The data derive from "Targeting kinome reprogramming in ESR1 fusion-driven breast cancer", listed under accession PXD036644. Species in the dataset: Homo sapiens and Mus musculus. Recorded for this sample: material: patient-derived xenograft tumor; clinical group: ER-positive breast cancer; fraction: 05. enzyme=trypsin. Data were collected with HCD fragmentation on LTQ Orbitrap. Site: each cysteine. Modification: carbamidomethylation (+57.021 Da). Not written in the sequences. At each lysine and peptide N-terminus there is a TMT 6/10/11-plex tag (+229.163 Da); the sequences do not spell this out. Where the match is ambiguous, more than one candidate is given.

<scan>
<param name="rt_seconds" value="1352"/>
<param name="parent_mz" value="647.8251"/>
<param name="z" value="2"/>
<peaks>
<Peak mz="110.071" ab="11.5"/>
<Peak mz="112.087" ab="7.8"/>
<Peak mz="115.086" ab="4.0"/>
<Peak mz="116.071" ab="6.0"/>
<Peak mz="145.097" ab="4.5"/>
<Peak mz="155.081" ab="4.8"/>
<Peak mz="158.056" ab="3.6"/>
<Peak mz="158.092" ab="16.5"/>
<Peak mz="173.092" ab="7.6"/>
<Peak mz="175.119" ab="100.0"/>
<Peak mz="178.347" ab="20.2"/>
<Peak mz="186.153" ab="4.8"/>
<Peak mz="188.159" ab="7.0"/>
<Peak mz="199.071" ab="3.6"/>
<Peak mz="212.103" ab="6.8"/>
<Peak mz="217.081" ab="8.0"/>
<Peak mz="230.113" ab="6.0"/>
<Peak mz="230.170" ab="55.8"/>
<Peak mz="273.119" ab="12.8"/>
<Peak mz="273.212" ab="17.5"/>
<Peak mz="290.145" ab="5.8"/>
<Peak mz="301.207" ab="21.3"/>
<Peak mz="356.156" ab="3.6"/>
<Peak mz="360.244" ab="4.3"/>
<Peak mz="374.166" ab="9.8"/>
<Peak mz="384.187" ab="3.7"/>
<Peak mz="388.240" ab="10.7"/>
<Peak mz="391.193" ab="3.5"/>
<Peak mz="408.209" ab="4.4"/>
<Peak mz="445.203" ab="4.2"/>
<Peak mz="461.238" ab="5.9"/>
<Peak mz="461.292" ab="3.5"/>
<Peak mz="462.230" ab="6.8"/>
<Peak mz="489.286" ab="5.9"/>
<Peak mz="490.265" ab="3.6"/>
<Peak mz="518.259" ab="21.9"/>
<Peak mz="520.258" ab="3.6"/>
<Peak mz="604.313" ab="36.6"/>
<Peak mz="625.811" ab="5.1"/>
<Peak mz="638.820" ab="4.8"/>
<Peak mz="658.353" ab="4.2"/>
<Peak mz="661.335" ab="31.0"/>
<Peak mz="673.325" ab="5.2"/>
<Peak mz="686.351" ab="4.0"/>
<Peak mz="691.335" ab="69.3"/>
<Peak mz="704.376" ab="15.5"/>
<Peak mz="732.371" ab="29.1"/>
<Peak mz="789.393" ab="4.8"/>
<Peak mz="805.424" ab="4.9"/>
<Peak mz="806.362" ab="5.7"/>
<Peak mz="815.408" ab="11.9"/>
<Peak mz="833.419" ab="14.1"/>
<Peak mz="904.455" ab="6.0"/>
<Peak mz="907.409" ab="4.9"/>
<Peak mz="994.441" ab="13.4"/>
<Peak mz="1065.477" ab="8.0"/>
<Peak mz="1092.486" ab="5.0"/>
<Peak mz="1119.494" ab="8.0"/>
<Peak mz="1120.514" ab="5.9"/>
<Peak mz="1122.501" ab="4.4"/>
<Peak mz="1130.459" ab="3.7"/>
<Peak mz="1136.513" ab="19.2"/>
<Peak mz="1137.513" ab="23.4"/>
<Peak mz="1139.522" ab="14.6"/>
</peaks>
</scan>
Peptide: ASTDGATATDR (99%)
Mods: only the fixed ones
Monoisotopic mass: 1293.6364 Da
Mass error: -0.6 ppm
Bond coverage: 10 of 10
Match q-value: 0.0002
Protein: Zinc finger CCCH domain-containing protein 4 (Zc3h4, Q6ZPZ3)
Measured neutral mass: 1293.636 Da
Order not shown by the fragments: none
What each peak is: 112.087: immonium R-NH3, 145.097: int AT-CO, 155.081: int AT-H2O, 158.092: y1-NH3, 173.092: int AT, 175.119: y1, 199.071: int TD-H2O, 212.103: int GAT-H2O, 217.081: int TD, 230.113: int GAT, 230.170: cleaved tag, 273.119: y2-NH3, 273.212: a1, 290.145: y2, 301.207: b1, 360.244: a2, 374.166: y3-NH3, 388.240: b2, 391.193: y3, 445.203: y4-NH3, 461.292: a3, 462.230: y4, 489.286: b3, 604.313: b4, 638.820: precursor-H2O++, 661.335: b5, 673.325: y7-H2O, 691.335: y7, 704.376: a6, 732.371: b6, 805.424: a7, 806.362: y8, 815.408: b7-H2O, 833.419: b7, 904.455: b8, 907.409: y9, 994.441: y10